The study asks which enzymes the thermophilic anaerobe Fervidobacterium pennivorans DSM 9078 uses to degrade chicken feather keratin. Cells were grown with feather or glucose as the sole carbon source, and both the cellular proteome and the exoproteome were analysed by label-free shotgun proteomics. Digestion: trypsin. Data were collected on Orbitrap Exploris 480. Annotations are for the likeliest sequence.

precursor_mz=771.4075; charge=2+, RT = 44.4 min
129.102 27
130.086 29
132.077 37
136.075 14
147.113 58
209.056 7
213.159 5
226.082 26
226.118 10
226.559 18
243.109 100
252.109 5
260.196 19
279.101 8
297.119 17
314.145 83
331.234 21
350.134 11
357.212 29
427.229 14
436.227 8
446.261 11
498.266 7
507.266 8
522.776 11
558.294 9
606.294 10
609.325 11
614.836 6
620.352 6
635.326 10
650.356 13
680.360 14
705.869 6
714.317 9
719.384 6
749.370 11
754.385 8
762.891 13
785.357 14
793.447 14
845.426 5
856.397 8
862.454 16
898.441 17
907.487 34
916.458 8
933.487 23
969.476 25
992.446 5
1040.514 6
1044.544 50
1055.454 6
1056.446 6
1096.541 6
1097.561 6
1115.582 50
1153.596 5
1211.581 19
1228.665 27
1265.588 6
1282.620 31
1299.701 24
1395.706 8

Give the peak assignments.
mz,ion
147.113,y1 +K
260.196,y2 +I
331.234,y3 +A
446.261,y4 +D
609.325,y5 +Y
680.360,y6 +A
793.447,y7 +L
907.487,y8 +N
1044.544,y9 +H
522.776,y9²⁺
1115.582,y10 +A
558.294,y10²⁺
1228.665,y11 +L
614.836,y11²⁺
1299.701,y12 +A
650.356,y12²⁺
243.109,b2 +NQ
314.145,b3 +A
427.229,b4 +L
498.266,b5 +A
635.326,b6 +H
749.370,b7 +N
862.454,b8 +L
933.487,b9 +A
1211.581,b11 +YD
606.294,b11²⁺
1282.620,b12 +A
1395.706,b13 +I
129.102,y1-H2O
130.086,y1-NH3
705.869,y13-NH3²⁺
226.082,b2-NH3
297.119,b3-NH3
845.426,b8-NH3
916.458,b9-NH3
1265.588,b12-NH3
762.891,precursor-NH3²⁺
252.109,int. HN
350.134,int. AYD
436.227,int. LAHN
136.075,imm(Y)

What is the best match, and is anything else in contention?
NQALAHNLAYDAIK
Conf.: high

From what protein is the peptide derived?
Beta-glucosidase/6-phospho-beta-glucosidase/beta-galactosidase (Ferpe_1843, H9UEF1), residues 226 to 239.

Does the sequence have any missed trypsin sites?
No, none.